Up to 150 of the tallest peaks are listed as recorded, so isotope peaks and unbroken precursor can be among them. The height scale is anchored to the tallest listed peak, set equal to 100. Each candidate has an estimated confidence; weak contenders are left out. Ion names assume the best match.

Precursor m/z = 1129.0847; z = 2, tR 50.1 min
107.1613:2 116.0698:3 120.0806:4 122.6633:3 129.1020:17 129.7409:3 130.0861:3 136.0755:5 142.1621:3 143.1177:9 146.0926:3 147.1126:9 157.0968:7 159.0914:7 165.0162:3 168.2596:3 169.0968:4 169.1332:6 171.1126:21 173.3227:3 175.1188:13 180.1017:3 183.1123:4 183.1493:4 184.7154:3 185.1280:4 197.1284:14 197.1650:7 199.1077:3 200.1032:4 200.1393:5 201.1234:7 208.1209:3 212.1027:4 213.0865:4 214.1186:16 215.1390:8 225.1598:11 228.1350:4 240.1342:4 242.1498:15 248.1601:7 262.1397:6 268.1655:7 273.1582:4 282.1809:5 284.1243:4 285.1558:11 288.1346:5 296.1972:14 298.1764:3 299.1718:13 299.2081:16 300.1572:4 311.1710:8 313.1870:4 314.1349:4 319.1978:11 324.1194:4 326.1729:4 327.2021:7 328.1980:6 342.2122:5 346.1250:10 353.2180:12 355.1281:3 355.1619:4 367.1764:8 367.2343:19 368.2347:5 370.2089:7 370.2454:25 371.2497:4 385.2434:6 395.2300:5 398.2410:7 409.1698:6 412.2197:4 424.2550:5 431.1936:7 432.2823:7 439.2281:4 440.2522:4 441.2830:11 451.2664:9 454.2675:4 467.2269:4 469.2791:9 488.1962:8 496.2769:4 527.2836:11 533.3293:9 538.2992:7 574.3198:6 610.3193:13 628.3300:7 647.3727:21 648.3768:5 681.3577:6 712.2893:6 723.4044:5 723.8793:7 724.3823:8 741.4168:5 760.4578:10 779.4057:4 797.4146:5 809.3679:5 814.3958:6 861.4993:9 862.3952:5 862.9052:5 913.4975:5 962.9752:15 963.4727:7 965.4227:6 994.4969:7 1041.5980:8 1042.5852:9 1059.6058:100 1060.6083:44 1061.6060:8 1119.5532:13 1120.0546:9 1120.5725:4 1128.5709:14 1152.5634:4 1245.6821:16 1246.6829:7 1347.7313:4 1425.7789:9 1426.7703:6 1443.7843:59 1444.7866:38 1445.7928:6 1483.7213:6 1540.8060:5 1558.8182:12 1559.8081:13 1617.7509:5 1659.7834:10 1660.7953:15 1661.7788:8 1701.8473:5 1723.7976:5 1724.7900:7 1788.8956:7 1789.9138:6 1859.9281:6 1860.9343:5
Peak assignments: y1 +K (147.11); y2 +T (248.16); y3 +A (319.20); y4 +L (432.28); y5 +T (533.33); y6 +N (647.37); y7 +L (760.46); y8 +T (861.50); y10 +PT (1059.61); y11 +W (1245.68); y13 +PT (1443.78); y14 +D (1558.82); y16 +SE[Methyl] (1788.90); y17 +A (1859.93); b2 +GV (157.10); b3 +G (214.12); b4 +L (327.20); b5 +A (398.24); b6 +A (469.28); b9 +SE[Methyl]D (814.40); y1-NH3 (130.09); y10-H2O (1041.60); y10-NH3 (1042.59); y13-H2O (1425.78); y14-H2O (1540.81); b6-H2O (451.27); b7-H2O (538.30); b8-H2O (681.36); a2 (129.10); a4 (299.21); a5 (370.25); a6 (441.28); p-NH3++ (1120.57); internal GL-CO (143.12); internal GL (171.11); internal LA (185.13); internal TL-H2O (197.13); internal PT (199.11); internal LN-CO (200.14); internal DP (213.09); internal TL (215.14); internal LN (228.14); internal GLA (242.15); internal TW (288.13); internal PTT (300.16); internal GLAA (313.19); internal DPT (314.13); internal SE[Methyl]D (346.13); internal PTTLN (527.28); internal PTTLNT (628.33); immonium W (159.09); a5 M+1 (371.25); y6 M+1 (648.38); y10 M+1 (1060.61); y10 M+2 (1061.61); y11 M+1 (1246.68); y13-H2O M+1 (1426.77); y13 M+1 (1444.79); y13 M+2 (1445.79); y16 M+1 (1789.91); y17 M+1 (1860.93)
Leading candidate: GVGLAASE[Methyl]DPTWPTTLNTLATK
Reliability: good, 90%
PTMs: methylation on E8
Formula: C100H161N25O34
Calculated monoisotopic mass: 2256.1638 Da
Precursor mass error: -4.0 ppm
Share of listed intensity explained: 57%
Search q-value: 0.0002

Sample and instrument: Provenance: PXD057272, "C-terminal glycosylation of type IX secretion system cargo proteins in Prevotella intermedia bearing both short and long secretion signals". The biological source of the sample is Prevotella intermedia ATCC 25611 = DSM 20706. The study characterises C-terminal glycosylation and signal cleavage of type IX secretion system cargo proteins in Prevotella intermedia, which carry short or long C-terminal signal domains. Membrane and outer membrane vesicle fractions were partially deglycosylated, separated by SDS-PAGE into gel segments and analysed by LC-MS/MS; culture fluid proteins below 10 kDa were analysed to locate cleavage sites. The sample: strain: ATCC 25611; medium: brain-heart infusion and tryptic soy broth with hemin, vitamin K and cysteine; time: 24 h growth. Cleaved with trypsin. Spectrometer: Orbitrap Fusion Lumos.